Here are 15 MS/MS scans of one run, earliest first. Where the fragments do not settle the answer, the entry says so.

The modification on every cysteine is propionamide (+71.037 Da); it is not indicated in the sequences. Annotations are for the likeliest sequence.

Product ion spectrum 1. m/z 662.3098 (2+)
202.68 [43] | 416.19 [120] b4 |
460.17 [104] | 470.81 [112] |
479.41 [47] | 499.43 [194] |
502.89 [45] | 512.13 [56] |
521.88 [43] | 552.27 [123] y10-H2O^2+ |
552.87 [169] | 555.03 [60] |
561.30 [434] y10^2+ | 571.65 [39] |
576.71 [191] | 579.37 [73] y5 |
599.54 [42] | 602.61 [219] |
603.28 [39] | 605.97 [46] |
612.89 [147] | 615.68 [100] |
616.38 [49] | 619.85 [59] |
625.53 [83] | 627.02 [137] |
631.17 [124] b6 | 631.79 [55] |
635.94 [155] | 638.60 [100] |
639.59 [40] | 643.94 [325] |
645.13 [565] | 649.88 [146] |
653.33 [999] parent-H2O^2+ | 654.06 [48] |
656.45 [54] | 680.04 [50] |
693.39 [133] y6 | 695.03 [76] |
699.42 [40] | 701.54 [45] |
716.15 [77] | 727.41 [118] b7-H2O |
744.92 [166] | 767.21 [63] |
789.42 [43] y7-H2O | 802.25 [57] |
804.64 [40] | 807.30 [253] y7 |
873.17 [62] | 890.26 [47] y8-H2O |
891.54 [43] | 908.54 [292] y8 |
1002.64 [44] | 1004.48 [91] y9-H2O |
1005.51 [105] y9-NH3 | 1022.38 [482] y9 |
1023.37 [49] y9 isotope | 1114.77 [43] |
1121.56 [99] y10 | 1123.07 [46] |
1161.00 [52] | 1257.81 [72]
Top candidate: TTVNTNNSSTER 95%

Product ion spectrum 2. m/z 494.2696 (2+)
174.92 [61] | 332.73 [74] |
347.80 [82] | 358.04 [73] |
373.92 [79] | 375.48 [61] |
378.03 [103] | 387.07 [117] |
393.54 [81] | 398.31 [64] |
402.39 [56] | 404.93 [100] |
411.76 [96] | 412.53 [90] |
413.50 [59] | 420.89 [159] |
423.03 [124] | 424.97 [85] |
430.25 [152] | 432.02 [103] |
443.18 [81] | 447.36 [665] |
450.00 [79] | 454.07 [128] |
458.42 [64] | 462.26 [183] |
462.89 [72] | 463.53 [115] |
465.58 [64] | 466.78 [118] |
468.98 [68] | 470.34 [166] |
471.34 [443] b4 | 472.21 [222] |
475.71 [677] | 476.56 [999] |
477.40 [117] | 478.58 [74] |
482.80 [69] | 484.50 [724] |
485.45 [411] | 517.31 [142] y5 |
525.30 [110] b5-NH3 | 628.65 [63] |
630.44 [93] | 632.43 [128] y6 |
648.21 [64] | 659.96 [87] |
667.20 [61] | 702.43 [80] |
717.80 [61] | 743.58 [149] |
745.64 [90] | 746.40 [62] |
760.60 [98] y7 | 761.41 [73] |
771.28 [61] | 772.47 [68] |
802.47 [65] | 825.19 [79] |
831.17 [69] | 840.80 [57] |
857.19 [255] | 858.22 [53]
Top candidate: ARQDAGLTR 75%

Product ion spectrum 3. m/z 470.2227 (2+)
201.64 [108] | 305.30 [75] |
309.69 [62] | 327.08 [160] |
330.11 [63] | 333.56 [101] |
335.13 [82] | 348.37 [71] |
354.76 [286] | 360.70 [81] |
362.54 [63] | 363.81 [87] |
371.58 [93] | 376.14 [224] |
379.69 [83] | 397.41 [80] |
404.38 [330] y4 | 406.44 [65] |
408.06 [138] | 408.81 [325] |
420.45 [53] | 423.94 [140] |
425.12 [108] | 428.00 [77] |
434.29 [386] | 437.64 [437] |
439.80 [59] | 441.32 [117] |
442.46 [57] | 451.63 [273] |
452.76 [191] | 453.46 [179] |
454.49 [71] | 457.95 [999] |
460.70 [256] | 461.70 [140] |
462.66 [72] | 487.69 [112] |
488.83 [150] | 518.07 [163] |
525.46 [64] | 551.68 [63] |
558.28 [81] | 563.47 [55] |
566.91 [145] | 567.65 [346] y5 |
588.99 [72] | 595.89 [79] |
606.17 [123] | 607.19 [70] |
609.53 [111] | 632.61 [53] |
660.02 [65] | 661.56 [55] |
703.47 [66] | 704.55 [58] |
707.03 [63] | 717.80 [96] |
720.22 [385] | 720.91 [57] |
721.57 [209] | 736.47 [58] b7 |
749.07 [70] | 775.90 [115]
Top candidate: ESGVYAEGK 90%

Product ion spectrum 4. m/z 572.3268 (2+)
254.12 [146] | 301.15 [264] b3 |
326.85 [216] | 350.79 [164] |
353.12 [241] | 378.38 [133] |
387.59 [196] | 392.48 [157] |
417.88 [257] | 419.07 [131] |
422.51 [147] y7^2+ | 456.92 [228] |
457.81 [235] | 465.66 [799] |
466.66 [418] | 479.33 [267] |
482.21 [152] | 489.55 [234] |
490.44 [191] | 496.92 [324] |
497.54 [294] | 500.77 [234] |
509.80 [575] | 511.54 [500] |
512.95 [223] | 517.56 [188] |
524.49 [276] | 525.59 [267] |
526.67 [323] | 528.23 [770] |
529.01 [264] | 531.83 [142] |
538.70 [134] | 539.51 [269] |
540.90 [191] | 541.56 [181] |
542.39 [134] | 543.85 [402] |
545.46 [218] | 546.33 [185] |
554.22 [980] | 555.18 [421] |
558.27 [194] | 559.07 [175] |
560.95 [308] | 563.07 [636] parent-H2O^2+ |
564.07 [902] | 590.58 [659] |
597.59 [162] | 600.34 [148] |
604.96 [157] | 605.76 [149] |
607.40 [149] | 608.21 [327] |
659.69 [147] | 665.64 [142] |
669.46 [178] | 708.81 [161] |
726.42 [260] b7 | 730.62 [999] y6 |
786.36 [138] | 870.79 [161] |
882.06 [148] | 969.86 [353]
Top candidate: VNSIAIKNER 95%

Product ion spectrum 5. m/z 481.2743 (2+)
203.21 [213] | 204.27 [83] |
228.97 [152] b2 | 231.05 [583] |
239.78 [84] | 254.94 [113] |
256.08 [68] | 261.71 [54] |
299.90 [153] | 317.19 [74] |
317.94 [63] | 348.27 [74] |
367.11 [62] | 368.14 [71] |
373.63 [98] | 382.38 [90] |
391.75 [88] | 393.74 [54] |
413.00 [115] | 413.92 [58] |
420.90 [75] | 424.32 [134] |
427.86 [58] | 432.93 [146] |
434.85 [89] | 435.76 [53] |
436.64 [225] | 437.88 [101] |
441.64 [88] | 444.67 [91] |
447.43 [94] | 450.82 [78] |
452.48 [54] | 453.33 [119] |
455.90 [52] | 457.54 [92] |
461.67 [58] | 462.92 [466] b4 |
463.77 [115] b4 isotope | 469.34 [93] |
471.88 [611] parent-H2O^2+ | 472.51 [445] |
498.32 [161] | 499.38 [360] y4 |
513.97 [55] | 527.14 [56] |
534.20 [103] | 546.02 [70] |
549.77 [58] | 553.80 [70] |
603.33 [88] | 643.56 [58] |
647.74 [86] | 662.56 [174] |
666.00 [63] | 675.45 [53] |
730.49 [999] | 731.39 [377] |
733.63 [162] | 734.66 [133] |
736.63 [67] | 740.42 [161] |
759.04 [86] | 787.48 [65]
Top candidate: DLAYPVRK 80%

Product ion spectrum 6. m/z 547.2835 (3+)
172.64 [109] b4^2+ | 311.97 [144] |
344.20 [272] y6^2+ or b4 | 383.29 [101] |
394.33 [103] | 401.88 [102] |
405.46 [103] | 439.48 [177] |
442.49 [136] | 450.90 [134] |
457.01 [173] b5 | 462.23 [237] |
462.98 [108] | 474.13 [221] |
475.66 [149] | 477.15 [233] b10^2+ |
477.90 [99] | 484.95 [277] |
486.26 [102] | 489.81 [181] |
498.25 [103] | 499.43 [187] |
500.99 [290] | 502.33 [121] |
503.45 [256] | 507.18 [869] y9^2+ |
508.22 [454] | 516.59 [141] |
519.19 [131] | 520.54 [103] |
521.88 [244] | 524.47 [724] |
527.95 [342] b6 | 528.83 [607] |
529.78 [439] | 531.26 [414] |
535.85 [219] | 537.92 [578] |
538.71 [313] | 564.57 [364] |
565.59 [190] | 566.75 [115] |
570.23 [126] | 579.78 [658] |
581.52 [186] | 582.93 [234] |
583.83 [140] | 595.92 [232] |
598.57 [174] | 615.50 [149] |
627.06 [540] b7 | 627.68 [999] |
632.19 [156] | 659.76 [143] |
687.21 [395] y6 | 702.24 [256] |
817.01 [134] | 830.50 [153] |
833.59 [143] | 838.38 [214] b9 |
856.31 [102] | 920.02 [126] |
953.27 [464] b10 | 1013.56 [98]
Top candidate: KGSAIAVPNDPTNEAR 90%

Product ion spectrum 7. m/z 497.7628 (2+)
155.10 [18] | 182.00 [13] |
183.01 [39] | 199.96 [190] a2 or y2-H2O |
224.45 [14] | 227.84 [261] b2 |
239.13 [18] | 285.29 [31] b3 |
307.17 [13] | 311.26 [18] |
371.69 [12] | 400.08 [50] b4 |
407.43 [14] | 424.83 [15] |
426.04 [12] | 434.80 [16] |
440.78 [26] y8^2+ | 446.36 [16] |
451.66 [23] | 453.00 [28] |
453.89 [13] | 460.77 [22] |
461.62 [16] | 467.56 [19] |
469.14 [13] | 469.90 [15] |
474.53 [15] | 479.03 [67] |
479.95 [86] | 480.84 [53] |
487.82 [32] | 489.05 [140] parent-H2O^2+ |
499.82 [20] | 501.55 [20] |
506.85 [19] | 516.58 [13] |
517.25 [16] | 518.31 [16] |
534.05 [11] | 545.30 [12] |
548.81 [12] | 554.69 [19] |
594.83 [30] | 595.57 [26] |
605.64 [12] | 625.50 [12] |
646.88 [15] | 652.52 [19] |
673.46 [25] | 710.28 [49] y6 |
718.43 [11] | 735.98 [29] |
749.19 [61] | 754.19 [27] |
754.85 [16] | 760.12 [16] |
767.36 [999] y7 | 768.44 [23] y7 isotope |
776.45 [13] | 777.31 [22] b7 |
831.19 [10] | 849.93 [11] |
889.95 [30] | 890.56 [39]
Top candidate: NLGDTYLAK 99%

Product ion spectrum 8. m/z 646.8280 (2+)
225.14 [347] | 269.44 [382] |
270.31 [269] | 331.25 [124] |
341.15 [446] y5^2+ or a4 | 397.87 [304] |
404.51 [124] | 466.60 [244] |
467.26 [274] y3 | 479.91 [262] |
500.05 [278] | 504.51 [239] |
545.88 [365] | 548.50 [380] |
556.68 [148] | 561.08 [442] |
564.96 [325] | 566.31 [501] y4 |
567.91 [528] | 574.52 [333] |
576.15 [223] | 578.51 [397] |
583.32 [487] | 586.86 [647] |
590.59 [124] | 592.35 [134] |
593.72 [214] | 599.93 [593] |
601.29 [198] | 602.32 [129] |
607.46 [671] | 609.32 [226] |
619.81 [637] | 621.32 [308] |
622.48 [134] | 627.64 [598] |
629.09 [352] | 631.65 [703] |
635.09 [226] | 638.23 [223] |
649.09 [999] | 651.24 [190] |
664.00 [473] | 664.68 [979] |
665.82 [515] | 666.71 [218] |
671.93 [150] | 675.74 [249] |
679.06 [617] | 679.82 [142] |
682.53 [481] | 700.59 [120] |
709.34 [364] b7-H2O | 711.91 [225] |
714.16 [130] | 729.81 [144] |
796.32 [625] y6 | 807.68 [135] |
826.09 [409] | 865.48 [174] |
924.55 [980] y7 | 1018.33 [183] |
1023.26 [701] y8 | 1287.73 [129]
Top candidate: VAVVQDDVEYR 99%

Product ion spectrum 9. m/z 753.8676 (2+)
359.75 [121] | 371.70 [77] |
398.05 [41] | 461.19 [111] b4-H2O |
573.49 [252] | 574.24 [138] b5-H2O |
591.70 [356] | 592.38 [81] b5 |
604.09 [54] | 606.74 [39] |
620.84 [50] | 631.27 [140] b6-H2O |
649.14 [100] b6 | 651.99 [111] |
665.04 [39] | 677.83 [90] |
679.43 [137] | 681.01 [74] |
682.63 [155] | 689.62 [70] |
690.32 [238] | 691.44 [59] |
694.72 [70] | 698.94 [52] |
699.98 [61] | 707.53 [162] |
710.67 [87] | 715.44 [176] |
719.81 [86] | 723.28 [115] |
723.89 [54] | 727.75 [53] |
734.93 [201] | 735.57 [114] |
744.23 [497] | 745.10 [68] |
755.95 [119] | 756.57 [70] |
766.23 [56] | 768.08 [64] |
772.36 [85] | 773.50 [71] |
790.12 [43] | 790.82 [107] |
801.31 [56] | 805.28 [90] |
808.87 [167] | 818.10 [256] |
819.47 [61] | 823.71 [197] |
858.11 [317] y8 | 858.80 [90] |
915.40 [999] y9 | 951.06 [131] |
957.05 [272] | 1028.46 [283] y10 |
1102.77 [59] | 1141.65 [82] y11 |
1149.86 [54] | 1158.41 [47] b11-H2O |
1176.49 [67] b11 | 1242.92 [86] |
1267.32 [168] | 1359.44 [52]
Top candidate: TYTILGPDEADPSK 90%

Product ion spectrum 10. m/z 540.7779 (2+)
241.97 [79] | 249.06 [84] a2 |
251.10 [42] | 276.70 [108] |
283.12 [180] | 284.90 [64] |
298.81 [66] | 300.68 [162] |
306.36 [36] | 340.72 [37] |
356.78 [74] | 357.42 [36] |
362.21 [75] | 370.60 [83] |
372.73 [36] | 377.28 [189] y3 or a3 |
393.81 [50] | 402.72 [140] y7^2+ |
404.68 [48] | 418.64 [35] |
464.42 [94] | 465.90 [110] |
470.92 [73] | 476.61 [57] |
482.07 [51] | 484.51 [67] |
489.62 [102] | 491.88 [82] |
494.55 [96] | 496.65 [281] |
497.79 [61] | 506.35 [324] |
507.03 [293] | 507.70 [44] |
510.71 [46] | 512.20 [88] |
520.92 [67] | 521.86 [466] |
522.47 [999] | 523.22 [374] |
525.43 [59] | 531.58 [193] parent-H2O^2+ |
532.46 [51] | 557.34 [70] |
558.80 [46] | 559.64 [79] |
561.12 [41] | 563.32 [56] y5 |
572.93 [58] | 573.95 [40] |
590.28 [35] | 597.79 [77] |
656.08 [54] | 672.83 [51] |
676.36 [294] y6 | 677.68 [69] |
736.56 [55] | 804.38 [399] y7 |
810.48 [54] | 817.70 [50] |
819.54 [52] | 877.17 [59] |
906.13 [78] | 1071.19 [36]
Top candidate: LYQLDAAMR 98%

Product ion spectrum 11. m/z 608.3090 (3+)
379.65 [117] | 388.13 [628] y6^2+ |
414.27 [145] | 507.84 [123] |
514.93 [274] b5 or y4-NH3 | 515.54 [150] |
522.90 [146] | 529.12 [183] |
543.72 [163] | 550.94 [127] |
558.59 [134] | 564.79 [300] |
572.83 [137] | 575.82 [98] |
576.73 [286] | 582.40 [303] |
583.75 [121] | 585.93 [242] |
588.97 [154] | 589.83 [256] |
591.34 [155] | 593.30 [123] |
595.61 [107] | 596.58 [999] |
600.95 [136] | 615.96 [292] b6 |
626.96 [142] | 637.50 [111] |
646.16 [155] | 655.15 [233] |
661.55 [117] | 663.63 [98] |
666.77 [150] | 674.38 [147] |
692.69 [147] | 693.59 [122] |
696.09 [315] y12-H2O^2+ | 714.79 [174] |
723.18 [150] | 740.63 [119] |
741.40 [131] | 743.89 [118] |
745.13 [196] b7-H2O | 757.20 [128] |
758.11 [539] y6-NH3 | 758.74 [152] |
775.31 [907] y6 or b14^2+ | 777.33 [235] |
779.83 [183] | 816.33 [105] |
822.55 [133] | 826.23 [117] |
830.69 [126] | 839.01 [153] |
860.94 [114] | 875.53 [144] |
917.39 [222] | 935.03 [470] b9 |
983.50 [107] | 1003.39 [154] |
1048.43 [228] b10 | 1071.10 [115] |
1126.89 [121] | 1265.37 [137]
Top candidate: TALQTTFATLNEEQQK 99%

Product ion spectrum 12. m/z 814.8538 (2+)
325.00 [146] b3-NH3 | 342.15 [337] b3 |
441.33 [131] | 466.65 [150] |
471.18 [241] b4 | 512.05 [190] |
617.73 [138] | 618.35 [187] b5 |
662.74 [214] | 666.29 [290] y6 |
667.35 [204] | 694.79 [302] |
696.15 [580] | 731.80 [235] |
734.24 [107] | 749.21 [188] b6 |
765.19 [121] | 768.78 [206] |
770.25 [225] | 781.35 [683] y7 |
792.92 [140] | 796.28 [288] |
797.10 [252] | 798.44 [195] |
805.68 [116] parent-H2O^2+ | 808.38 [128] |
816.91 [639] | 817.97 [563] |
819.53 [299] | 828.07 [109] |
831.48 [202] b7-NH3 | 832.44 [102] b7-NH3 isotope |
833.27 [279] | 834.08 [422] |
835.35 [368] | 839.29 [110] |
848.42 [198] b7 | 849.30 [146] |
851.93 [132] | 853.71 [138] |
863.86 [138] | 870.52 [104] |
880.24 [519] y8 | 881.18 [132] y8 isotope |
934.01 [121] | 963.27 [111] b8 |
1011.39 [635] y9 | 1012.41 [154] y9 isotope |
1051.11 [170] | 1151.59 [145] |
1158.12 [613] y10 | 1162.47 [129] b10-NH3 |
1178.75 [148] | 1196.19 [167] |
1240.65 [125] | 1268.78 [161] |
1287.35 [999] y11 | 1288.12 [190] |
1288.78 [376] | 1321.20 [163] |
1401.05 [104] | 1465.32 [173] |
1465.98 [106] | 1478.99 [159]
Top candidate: NNIEFMVDSEDGMK 90%

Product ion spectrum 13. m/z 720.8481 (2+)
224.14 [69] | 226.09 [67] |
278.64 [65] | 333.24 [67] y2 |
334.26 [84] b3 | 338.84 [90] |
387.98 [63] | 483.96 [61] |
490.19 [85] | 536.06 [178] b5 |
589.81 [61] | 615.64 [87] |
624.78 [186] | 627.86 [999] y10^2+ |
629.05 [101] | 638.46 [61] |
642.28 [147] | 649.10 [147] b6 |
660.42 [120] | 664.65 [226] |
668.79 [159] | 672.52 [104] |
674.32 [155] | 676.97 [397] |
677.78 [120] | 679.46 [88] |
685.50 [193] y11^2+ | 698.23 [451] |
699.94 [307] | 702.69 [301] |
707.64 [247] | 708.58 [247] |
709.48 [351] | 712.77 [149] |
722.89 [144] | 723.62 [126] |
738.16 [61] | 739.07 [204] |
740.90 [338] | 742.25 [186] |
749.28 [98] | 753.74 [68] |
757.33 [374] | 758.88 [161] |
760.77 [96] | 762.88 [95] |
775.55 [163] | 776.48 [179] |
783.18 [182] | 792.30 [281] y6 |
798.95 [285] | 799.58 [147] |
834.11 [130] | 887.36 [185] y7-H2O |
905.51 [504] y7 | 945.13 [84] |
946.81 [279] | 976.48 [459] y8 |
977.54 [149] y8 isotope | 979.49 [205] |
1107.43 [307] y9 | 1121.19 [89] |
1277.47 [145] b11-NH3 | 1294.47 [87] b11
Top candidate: ADFMALDDTKWK 90%

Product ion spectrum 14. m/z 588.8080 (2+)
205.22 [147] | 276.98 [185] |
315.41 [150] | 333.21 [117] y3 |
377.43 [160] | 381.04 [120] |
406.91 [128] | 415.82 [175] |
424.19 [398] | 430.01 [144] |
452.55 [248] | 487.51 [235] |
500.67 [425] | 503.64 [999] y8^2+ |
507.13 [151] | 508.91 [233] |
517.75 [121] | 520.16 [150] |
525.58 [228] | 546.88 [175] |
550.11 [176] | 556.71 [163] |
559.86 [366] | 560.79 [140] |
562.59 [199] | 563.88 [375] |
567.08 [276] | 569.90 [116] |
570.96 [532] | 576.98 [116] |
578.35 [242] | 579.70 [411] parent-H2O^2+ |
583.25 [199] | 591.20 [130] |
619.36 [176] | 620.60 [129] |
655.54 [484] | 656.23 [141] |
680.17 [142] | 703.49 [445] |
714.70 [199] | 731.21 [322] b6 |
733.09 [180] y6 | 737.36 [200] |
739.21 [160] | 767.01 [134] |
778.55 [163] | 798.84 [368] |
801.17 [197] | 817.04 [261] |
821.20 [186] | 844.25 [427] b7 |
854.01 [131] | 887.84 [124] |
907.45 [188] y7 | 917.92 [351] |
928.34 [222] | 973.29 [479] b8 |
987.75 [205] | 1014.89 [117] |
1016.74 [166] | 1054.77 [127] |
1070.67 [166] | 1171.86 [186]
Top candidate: GLVCCLLEGK 99%

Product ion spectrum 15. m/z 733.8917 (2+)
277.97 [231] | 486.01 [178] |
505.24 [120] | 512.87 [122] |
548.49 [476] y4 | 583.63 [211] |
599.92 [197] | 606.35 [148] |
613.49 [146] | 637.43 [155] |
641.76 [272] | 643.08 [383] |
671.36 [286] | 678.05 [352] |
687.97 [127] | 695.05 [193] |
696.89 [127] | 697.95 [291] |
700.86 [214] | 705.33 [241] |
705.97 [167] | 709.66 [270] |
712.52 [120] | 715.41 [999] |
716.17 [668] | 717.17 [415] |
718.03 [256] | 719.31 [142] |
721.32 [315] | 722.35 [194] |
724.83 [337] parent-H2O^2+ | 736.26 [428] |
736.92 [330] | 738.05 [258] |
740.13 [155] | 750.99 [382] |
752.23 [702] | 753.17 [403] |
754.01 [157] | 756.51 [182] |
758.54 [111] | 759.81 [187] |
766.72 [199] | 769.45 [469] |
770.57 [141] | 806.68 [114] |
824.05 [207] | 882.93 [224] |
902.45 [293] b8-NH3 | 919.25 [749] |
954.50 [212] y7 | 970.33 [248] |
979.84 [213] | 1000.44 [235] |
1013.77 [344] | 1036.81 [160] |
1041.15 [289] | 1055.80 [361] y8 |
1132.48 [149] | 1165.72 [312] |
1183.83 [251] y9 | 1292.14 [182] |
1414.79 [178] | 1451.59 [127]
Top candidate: LAVQTGYWPLYR 90%

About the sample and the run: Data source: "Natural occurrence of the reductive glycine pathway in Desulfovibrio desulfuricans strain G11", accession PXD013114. The sample material stems from Desulfovibrio falkowii. Experimental condition: strain: G11 (DSM 7057); material: cells; medium: heterotrophic (acetate/H2/CO2/sulphate); time: late exponential phase. Proteins were digested with trypsin. Data were collected with CID fragmentation on LTQ Orbitrap. Expect fragment mass errors of up to 0.5 m/z.